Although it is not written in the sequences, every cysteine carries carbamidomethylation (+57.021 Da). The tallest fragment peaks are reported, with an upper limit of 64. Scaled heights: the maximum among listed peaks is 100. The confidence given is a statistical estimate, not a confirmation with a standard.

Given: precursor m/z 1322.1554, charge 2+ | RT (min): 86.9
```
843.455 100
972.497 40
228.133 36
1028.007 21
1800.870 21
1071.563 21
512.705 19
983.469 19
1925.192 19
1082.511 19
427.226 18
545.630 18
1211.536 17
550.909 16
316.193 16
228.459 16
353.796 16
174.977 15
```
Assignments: 843.455 y8+; 972.497 y9+; 228.133 b2+; 1071.563 y10+; 427.226 b4+
Candidate: VQAQYPGVCINNEVVEPSAEQIAK
Confidence: low
Neutral mass: 2642.296 Da

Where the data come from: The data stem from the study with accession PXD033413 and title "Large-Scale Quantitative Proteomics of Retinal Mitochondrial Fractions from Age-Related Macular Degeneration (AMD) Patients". Sample source (organism): Homo sapiens. The protein sample was treated with trypsin for digestion. Source instrument: Orbitrap Fusion Lumos.